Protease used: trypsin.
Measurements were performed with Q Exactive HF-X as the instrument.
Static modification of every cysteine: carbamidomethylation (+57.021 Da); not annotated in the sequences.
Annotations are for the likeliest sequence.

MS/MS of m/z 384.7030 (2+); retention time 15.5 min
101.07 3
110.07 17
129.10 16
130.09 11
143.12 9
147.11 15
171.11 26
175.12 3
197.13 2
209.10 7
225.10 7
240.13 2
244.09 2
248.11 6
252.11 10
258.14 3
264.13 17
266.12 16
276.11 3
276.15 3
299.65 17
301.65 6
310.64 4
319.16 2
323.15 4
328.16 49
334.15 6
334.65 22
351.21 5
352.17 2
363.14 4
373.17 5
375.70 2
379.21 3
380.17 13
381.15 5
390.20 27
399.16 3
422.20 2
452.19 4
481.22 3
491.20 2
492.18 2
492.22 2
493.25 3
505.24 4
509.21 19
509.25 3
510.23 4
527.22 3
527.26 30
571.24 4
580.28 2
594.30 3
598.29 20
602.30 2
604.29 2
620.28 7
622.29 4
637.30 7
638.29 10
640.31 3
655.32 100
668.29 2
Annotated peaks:
| m/z | ion |
|---|---|
| 110.07 | imm(H) |
| 129.10 | y1-H2O |
| 130.09 | y1-NH3 |
| 143.12 | a2 |
| 147.11 | y1 |
| 171.11 | b2 |
| 209.10 | int AH |
| 244.09 | int NE |
| 252.11 | int HN |
| 258.14 | y2-H2O |
| 264.13 | y4++ |
| 266.12 | int GAH |
| 276.15 | y2 |
| 299.65 | y5++ |
| 319.16 | y6-H2O++ |
| 323.15 | int AHN |
| 328.16 | y6++ |
| 351.21 | a4 |
| 363.14 | int HNE-H2O |
| 373.17 | y3-NH3 |
| 375.70 | precursor-H2O++ |
| 379.21 | b4 |
| 380.17 | int GAHN |
| 381.15 | int HNE |
| 390.20 | y3 |
| 452.19 | int AHNE |
| 493.25 | b5 |
| 509.25 | y4-H2O |
| 510.23 | y4-NH3 |
| 527.26 | y4 |
| 580.28 | y5-H2O |
| 594.30 | a6 |
| 598.29 | y5 |
| 622.29 | b6 |
| 637.30 | y6-H2O |
| 638.29 | y6-NH3 |
| 655.32 | y6 |
Proposed peptide: LGAHNEK (secure)
Precursor error: -1.5 ppm
Cleavages seen: 6 of 6
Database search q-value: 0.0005
Cleavage: one end was not made by the enzyme